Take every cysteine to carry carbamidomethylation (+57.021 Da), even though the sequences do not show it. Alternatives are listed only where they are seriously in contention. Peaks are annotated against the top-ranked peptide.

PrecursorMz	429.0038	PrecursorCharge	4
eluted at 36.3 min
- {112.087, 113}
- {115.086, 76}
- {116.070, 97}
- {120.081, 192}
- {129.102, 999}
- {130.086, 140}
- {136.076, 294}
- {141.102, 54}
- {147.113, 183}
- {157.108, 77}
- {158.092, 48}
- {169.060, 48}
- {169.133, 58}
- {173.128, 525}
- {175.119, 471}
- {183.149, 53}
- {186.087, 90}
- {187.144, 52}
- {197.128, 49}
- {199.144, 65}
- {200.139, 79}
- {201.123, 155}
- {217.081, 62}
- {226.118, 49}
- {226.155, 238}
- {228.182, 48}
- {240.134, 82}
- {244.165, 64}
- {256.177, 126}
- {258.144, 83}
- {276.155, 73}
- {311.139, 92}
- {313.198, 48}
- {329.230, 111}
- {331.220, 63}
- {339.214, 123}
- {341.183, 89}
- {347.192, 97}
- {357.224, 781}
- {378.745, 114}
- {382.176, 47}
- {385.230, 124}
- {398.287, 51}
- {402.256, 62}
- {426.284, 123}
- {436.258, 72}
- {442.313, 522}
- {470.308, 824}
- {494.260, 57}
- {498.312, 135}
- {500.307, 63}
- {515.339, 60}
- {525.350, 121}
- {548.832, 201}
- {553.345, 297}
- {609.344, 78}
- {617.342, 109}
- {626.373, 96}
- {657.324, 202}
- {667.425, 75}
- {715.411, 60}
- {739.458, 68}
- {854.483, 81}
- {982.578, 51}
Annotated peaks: b4 at 470.31; b3 at 357.22; int(VT-28) at 173.13; a4 at 442.31; y1 at 175.12; b5-64 at 553.35; int(PK) at 226.16; y9^2+ at 548.83; b2-17^2+ at 120.08; int(VT) at 201.12; y4-17 at 498.31; b2 at 256.18; y3-17 at 385.23; b3-18 at 339.21; y6^2+ at 378.75; immonium R-17 at 112.09; a3 at 329.23; b5 at 617.34; y5-17 at 626.37; int(PKD) at 341.18; y7-17 at 854.48; y1-18 at 157.11; y7^2+ at 436.26; y6-17 at 739.46; y2 at 331.22; y8^2+ at 500.31; y3 at 402.26; y4 at 515.34; y8-17 at 982.58; y1-17 at 158.09; a2 at 228.18
Best hit: RVTIM(+15.99)PKDIQLARR - 0.99
Molecular formula: C73H133N25O20S
Monoisotopic mass: 1711.9879 Da
Mass error: -1.1 ppm
Matched intensity: 61%
Residues the ladder does not order: R1-V2, I9-Q10

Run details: The analysed material came from Homo sapiens. Enzyme: trypsin. Fragmentation technique: HCD.